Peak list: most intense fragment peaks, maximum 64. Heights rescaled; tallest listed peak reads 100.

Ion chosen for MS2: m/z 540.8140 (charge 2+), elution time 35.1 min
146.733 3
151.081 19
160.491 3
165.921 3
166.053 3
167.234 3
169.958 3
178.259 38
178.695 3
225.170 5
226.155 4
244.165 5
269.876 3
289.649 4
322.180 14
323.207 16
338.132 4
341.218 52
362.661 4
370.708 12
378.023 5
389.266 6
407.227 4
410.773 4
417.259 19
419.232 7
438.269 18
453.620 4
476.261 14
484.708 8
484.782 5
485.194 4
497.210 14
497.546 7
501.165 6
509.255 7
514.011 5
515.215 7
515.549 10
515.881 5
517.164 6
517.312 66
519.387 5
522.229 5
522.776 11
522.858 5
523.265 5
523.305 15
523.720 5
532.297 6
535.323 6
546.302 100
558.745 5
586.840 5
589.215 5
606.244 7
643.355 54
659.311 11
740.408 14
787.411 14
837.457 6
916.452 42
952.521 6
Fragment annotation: y(2) at 244.165, y(3) at 341.218, y(4) at 438.269, y(5) at 535.323, b(3) at 417.259, b(4) at 546.302, b(5) at 643.355, b(5) 2+ at 322.180, b(6) at 740.408, b(6) 2+ at 370.708, b(7) at 837.457, b(7) 2+ at 419.232, y(2)-H2O at 226.155, y(3)-H2O at 323.207, a(3) at 389.266, p-NH3 2+ at 532.297
Proposed peptides:
1) RIFEPPPPK (prob. 0.99)
Mods: none
Calculated mass: 1079.6128 Da
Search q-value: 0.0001
Protein: ATP-dependent RNA helicase DHX15 (DHX15, O43143)
Protein positions: 399-407
Species: Homo sapiens
Order taken from the database: R1-F3, P8-K9
Probably co-isolated: LPQHPDVEM[Oxidation], charge 2, m/z 541.25; its peaks: y(1) at 166.053, b(4) at 476.261, y(5) at 606.244, b(7) at 787.411, b(8) at 916.452

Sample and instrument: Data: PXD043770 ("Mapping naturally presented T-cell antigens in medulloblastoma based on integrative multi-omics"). The specimen is from Homo sapiens. Protease treatment was omitted before the peptides were measured. Instrument: Orbitrap Fusion Lumos (fragmentation by CID).